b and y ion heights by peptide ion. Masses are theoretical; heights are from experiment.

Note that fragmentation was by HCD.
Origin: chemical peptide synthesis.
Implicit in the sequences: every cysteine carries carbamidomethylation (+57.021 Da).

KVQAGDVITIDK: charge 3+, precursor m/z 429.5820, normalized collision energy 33
147.113 [546] y1
228.171 [34] b2
238.639 [38] y4²⁺
242.648 [20] b5²⁺
262.140 [1000] y2
295.181 [39] y5²⁺
356.229 [142] b3
375.224 [346] y3
427.266 [77] b4
476.271 [978] y4
484.288 [82] b5
589.356 [386] y5
599.315 [864] b6
688.424 [34] y6
698.383 [510] b7

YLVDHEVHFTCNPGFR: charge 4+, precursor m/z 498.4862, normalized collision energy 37
175.119 [314] y1
238.634 [384] y4²⁺
277.155 [239] b2
322.187 [143] y2
376.223 [10] b3
379.209 [607] y3
412.198 [9] y10³⁺
476.262 [1000] y4
497.243 [191] b8²⁺
500.898 [12] y12³⁺
570.777 [48] b9²⁺
590.305 [55] y5
621.301 [47] b10²⁺
628.309 [22] b5
701.316 [15] b11²⁺
750.335 [55] y6
757.352 [71] b6
835.375 [11] b14²⁺
851.383 [47] y7
856.420 [103] b7
993.479 [55] b8
998.451 [28] y8
1135.510 [13] y9

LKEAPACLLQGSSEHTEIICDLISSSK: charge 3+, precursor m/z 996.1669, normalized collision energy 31
147.113 [155] y1
234.145 [96] y2
242.186 [326] b2
321.177 [140] y3
371.229 [339] b3
408.209 [502] y4
442.266 [307] b4
521.293 [126] y5
634.377 [179] y6
751.880 [99] y13²⁺
770.387 [92] b7
811.404 [86] b15²⁺
861.928 [115] b16²⁺
883.471 [151] b8
909.435 [262] y8
926.449 [110] b17²⁺
931.944 [155] y17²⁺
982.991 [137] b18²⁺
995.973 [733] y18²⁺
1022.519 [255] y9
1039.533 [125] b19²⁺
1052.515 [162] y19²⁺
1135.603 [162] y10
1264.645 [449] y11
1273.117 [1000] y23²⁺
1308.636 [305] y24²⁺
1365.693 [181] y12
1373.157 [312] y25²⁺

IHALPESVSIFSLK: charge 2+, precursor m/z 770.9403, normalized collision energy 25
147.113 [14] y1
251.150 [484] b2
260.197 [10] y2
322.187 [556] b3
347.229 [22] y3
435.271 [530] b4
467.753 [3] b9²⁺
494.297 [35] y4
524.295 [2] b10²⁺
532.324 [4] b5
553.808 [12] y10²⁺
597.830 [4] b11²⁺
607.381 [10] y5
610.350 [2] y11²⁺
641.346 [6] b12²⁺
661.367 [11] b6
694.413 [28] y6
714.398 [320] y13²⁺
748.399 [5] b7
793.482 [15] y7
847.467 [14] b8
880.514 [21] y8
934.499 [9] b9
1009.556 [17] y9
1047.583 [14] b10
1106.609 [1000] y10
1194.652 [16] b11
1219.693 [222] y11
1281.684 [10] b12
1290.730 [523] y12
1394.768 [7] b13

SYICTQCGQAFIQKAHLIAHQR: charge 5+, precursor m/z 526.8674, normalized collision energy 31
147.417 [46] y3³⁺
175.119 [247] y1
251.103 [1000] b2
303.178 [80] y2
364.187 [499] b3
369.224 [89] y6²⁺
437.754 [201] y7²⁺
438.930 [191] y11³⁺
440.236 [210] y3
473.272 [177] y8²⁺
487.953 [318] y12³⁺
511.274 [794] y4
511.632 [481] y13³⁺
537.320 [269] y9²⁺
573.325 [628] y15³⁺
601.349 [381] y10²⁺
624.358 [663] y5
626.669 [790] y16³⁺
657.891 [919] y11²⁺
669.355 [128] y17³⁺
703.037 [153] y18³⁺
731.425 [789] y12²⁺
737.442 [329] y6
766.944 [954] y13²⁺
830.973 [150] y14²⁺
859.484 [235] y15²⁺
874.501 [206] y7
939.499 [131] y16²⁺
945.538 [183] y8

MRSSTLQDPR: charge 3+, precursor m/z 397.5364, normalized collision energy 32
136.589 [17] y2²⁺
175.119 [173] y1
194.103 [3] y3²⁺
258.132 [4] y4²⁺
272.172 [1000] y2
288.149 [23] b2
338.676 [3] b6²⁺
365.198 [18] y6²⁺
375.181 [18] b3
387.199 [20] y3
462.213 [38] b4
508.745 [3] b9²⁺
515.257 [95] y4
530.281 [7] y9²⁺
563.261 [250] b5
628.341 [16] y5
676.345 [48] b6
729.389 [3] y6

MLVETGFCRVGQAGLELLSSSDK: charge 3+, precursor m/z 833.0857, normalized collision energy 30
147.113 [155] y1
245.132 [993] b2
344.200 [284] b3
349.172 [62] y3
436.204 [110] y4
473.243 [129] b4
523.236 [336] y5
636.320 [154] y6
725.352 [82] b13²⁺
749.404 [192] y7
860.438 [236] y16²⁺
878.447 [177] y8
933.973 [191] y17²⁺
962.483 [534] y18²⁺
1013.007 [695] y19²⁺
1048.552 [186] y10
1077.528 [1000] y20²⁺
1119.589 [88] y11
1127.063 [872] y21²⁺
1250.602 [87] b11

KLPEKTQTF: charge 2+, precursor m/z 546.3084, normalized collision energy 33
166.086 [52] y1
242.186 [187] b2
267.134 [75] y2
395.193 [12] y3
413.245 [4] b7²⁺
425.719 [359] y7²⁺
463.769 [11] b8²⁺
468.282 [32] b4
482.261 [14] y8²⁺
496.240 [16] y4
596.377 [7] b5
624.335 [125] y5
753.378 [59] y6
825.483 [19] b7
850.430 [1000] y7
963.515 [92] y8

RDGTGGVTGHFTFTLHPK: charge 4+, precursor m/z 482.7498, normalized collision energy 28
147.113 [42] y1
191.116 [8] y3²⁺
244.166 [362] y2
247.658 [6] y4²⁺
272.135 [32] b2
272.627 [54] b6²⁺
298.182 [34] y5²⁺
322.162 [6] b7²⁺
329.157 [102] b3
371.716 [9] y6²⁺
372.685 [45] b8²⁺
376.538 [6] y9³⁺
381.224 [80] y3
395.545 [5] y10³⁺
429.228 [61] y11³⁺
430.204 [149] b4
462.251 [22] y12³⁺
469.726 [46] b10²⁺
481.258 [12] y13³⁺
487.226 [217] b5
494.309 [87] y4
543.260 [59] b11²⁺
544.247 [1000] b6
562.278 [9] b16³⁺
564.303 [206] y9²⁺
592.814 [177] y10²⁺
593.784 [137] b12²⁺
595.356 [170] y5
643.338 [916] y11²⁺
667.318 [34] b13²⁺
692.872 [103] y12²⁺
717.842 [26] b14²⁺
721.383 [101] y13²⁺
742.425 [84] y6
749.894 [124] y14²⁺
774.384 [18] b15²⁺
801.385 [24] b9
843.472 [119] y7
990.541 [122] y8

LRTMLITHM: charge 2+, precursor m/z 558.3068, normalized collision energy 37
150.058 [76] y1
251.644 [7] b4²⁺
270.192 [96] b2
287.117 [1000] y2
308.186 [21] b5²⁺
371.240 [40] b3
388.165 [250] y3
415.252 [74] b7²⁺
483.781 [98] b8²⁺
501.249 [44] y4
501.765 [8] y8²⁺
502.281 [203] b4
615.365 [963] b5
728.449 [690] b6
829.496 [882] b7
846.421 [27] y7
966.555 [28] b8